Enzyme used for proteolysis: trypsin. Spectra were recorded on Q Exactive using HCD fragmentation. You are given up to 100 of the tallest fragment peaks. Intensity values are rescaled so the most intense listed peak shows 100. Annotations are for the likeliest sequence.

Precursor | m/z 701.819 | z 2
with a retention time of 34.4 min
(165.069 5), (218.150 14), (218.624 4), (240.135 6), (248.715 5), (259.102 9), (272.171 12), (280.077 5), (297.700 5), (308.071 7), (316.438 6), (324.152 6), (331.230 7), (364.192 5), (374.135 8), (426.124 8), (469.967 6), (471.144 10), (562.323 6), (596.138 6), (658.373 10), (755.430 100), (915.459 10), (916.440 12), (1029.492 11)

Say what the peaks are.
y2 +AK at 218.150 | y3 +L at 331.230 | y6 +PET at 658.373 | y7 +P at 755.430 | y8 +C[Carbamidomethyl] at 915.459 | y9 +N at 1029.492 | b3 +SGN at 259.102 | b4 +D at 374.135 | b5-17 at 471.144 | int PPE at 324.152

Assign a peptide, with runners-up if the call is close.
SGNDNC[Carbamidomethyl]PPETLAK (0.99)

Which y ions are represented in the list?
y2, y3, y6, y7, y8 and y9.

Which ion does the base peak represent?
The signal at m/z 755.430 corresponds to y7, namely the last 7 residues (PPETLAK), charge 1+.